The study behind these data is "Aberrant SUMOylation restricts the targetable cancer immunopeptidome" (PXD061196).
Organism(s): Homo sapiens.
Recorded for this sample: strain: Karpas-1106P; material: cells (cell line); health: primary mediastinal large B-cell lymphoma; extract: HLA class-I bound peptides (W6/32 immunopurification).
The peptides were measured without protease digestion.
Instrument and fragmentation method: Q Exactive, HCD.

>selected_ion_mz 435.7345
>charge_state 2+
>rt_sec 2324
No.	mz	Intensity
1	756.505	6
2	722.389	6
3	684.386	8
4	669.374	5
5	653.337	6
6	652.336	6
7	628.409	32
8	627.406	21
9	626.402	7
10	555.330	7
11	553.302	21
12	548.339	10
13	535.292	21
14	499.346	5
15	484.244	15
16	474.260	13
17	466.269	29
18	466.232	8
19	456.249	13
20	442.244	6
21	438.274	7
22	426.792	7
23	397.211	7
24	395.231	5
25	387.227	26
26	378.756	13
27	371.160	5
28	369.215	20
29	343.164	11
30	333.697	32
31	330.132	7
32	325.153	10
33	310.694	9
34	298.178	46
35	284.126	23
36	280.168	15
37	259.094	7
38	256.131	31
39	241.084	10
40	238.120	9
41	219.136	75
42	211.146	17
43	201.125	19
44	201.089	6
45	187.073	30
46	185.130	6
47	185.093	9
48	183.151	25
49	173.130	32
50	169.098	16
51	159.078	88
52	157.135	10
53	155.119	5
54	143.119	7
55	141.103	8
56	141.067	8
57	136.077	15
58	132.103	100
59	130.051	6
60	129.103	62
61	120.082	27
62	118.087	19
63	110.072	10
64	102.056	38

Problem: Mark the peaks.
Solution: y1 132.103, y2 219.136, y4 387.227, y5 474.260, b2 187.073, b3 284.126, b4 397.211, b5 484.244, b7 652.336, y2-H2O 201.125, y4-H2O 369.215, y5-H2O 456.249, b5-H2O 466.232, a2 159.078, a3 256.131, int(AP-CO) 141.103, int(AP) 169.098, int(PI-CO) 183.151, int(SP) 185.093, int(PI) 211.146, int(PIS-H2O) 280.168, int(PIS) 298.178, int(SPAS) 343.164, int(PISP) 395.231, int(PISPA) 466.269, int(PISPAS) 553.302

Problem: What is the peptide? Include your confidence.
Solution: DAPISPASI (prob. 99%)

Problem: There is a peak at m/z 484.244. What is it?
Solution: Peak m/z 484.244 -> b5: the first 5 residues (DAPIS), charge 1+.

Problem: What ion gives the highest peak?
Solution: The ion y1 accounts for m/z 132.103: the last residue (I), charge 1+.

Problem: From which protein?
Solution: Transducin-like enhancer protein 4 (TLE4, Q04727), residues 288 to 296.

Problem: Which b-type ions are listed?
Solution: b2, b3, b4, b5 and b7.